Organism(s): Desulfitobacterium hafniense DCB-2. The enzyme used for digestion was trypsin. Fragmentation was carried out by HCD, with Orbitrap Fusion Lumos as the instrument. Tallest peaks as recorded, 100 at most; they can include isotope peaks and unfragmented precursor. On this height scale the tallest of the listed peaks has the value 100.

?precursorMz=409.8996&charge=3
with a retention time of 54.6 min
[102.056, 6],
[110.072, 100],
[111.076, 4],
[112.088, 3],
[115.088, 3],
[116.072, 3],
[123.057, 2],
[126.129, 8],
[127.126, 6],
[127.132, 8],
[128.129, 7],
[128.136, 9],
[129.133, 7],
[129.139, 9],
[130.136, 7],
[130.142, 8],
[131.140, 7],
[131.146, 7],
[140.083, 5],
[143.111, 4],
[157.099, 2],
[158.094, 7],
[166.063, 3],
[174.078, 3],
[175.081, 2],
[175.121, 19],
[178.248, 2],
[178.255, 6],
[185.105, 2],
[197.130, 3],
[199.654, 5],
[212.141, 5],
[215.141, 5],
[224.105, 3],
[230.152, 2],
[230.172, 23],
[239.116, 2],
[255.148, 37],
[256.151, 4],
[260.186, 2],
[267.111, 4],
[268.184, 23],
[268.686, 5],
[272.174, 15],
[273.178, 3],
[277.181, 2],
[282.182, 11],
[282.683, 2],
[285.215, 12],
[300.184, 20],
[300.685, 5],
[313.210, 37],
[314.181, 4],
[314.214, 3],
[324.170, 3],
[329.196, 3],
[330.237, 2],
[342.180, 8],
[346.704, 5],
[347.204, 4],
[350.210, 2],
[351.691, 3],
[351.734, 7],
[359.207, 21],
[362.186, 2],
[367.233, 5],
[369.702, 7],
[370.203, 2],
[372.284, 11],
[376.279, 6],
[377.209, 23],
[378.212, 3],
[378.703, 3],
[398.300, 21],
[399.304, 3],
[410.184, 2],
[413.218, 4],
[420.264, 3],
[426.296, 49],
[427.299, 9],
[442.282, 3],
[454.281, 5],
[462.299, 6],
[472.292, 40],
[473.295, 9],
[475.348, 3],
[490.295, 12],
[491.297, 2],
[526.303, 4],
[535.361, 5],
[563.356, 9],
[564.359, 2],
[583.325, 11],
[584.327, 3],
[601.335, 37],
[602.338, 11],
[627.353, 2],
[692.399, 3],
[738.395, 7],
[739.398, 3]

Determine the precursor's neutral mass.
The expression (m/z − 1.00728) × 3 evaluates to 1226.677 Da.

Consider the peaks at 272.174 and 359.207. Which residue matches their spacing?
For a gap of 87.033, the match is serine (S), with residue mass 87.032.

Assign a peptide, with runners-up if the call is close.
[+229.1629]-M[+15.9949]IHELSPR [firm, 99%]

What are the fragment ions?
immonium E at 102.06, immonium H at 110.07, immonium H iso1 at 111.08, immonium R-NH3 at 112.09, tag reporter at 126.13, tag reporter at 127.13, tag reporter at 127.13, tag reporter at 128.13, tag reporter at 128.14, tag reporter at 129.13, tag reporter at 129.14, tag reporter at 130.14, tag reporter at 130.14, tag reporter at 131.14, tag reporter at 131.15, y_1-NH3 at 158.09, y_1 at 175.12, cleaved tag at 230.17, internal-HE-CO at 239.12, y_2-NH3 at 255.15, y_2-NH3 iso1 at 256.15, internal-HE at 267.11, y_2 at 272.17, y_2 iso1 at 273.18, b_3++ at 314.18, y_3-NH3 at 342.18, y_3 at 359.21, y_6++ at 369.70, y_6++ iso1 at 370.20, b_1 at 377.21, b_1 iso1 at 378.21, b_4++ at 378.70, b_2-CH4SO at 426.30, b_2-CH4SO iso1 at 427.30, y_4-H2O at 454.28, a_2 at 462.30, y_4 at 472.29, y_4 iso1 at 473.30, b_2 at 490.30, b_2 iso1 at 491.30, b_3-CH4SO at 563.36, b_3-CH4SO iso1 at 564.36, y_5-H2O at 583.33, y_5-H2O iso1 at 584.33, y_5 at 601.34, y_5 iso1 at 602.34, b_3 at 627.35, b_4-CH4SO at 692.40, y_6 at 738.40, y_6 iso1 at 739.40

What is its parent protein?
GAF modulated sigma54 specific transcriptional regulator, Fis family (Dhaf_3148, B8G1B8), residues 359 to 366.

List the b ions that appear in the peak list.
b1, b2, b3 and b4.

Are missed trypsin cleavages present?
No missed cleavages.

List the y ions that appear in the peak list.
y1, y2, y3, y4, y5 and y6.